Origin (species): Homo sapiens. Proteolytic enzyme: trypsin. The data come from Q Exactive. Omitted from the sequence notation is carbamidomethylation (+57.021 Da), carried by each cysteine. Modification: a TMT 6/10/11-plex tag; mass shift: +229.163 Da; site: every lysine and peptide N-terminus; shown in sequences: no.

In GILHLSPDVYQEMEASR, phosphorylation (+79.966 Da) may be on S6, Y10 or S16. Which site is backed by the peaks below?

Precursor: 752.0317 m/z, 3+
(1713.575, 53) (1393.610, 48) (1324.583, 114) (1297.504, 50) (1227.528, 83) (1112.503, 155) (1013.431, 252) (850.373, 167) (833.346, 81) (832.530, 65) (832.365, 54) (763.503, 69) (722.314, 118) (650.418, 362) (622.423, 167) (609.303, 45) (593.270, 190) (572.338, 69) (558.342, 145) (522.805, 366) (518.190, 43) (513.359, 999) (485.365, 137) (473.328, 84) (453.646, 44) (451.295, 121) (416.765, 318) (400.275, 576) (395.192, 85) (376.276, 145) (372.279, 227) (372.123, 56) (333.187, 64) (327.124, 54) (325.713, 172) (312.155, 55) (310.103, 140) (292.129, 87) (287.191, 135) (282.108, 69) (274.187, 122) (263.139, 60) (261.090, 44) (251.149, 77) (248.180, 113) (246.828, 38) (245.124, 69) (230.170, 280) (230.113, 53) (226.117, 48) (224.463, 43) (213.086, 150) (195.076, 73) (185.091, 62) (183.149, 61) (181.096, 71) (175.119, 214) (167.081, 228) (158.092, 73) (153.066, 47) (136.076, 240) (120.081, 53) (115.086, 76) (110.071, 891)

S6 carries the modification: GILHLS[+79.9663]PDVYQEMEASR. Putting the modification on S6 matches y8 at 1013.431, y9 at 1112.503 and y11 at 1324.583; putting it on Y10 does not. Checked against y5 at 593.270, y7 at 850.373 and y8 at 1013.431: S6 fits, no fit for S16.

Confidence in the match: near certain
Fragment matches:
110.071	Imm-H
136.076	Imm-Y
158.092	y1-NH3
175.119	y1
185.091	int PD-CO
213.086	int PD
230.170	intact tag
245.124	y2-NH3
251.149	int LH
261.090	int EM
263.139	int VY
287.191	b1
292.129	int YQ
312.155	int PDV
325.713	b4(2+)
333.187	y3
372.279	a2
400.275	b2
416.765	b6-H3PO4(2+)
485.365	a3
513.359	b3
518.190	int QEME
522.805	b8-H3PO4(2+)
572.338	b9-H3PO4(2+)
593.270	y5
622.423	a4
650.418	b4
722.314	y6
763.503	b5
832.365	y7-H2O
832.530	b6-H3PO4
833.346	y7-NH3
850.373	y7
1013.431	y8
1112.503	y9
1227.528	y10
1324.583	y11
1393.610	y12-H3PO4